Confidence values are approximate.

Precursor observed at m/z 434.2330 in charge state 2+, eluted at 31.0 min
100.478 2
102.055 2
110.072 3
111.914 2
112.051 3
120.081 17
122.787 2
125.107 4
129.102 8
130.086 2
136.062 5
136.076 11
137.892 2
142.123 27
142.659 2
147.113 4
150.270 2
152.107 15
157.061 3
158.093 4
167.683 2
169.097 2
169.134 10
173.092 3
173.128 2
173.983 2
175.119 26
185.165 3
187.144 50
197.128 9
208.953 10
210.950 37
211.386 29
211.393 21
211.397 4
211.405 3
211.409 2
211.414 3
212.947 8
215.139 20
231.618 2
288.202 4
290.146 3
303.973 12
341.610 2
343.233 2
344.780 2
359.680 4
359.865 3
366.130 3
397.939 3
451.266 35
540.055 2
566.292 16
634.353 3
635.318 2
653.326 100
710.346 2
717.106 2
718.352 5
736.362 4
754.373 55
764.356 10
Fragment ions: y1 +R at 175.119, y2 +L at 288.202, y3 +Y at 451.266, y4 +D at 566.292, y5 +S at 653.326, y6 +T at 754.373, b2 +LT at 215.139, y1-NH3 at 158.093, y5-H2O at 635.318, y6-H2O at 736.362, b2-H2O at 197.128, a2 at 187.144, internal SDY at 366.130, Y immonium at 136.076
Best candidate: LTSDYLR
Reliability: 0.99
Chemical formula: C38H62N10O13
Monoisotopic mass: 866.4498 Da
Mass error: +1.9 ppm
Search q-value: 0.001
Protein match: Hyaluronan and proteoglycan link protein 1 (Hapln1, Q9QUP5)
Protein positions: 86-92
Order not shown by the fragments: none

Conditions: The sample was prepared from Mus musculus. Sample conditions: material: brain hemisphere dissociated cells; genotype: wild type (R6/2 littermate); treatment: not cross-linked; extract: oligo(dT) pull-down of RNA-bound peptides; method: Q Exactive HF, C18 nanoLC, DDA. Cleaved with trypsin. Fragmentation was carried out by HCD.